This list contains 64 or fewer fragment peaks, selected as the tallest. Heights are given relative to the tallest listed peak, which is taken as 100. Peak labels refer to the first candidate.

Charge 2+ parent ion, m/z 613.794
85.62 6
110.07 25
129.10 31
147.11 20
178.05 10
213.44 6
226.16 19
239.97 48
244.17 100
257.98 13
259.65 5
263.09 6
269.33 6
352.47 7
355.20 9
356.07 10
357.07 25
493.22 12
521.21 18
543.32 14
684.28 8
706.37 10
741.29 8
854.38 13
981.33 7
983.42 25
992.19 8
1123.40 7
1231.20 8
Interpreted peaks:
y1 147.11
y2 244.17
y5 543.32
y6 706.37
b5 521.21
b6 684.28
b7 741.29
b8 854.38
b9 983.42
y1-H2O 129.10
y2-H2O 226.16
y3-H2O 355.20
a5 493.22
immonium H 110.07
Assignment: (-17.03)-QGSQHYGLEPK (confidence 0.99)
Mods: cyclisation to pyroglutamate on the N-terminus | Chemical formula: C54H79N15O18 | Calculated monoisotopic mass: 1225.5728 Da | Matched intensity: 65% | Backbone bonds with an ion: 6 of 10 | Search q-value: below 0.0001 | Observed mass: 1225.573 Da

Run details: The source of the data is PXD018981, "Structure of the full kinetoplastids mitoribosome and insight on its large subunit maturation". Species in the dataset: Leishmania tarentolae and Trypanosoma cruzi cruzi. The protease used was trypsin. Instrument used: Q Exactive.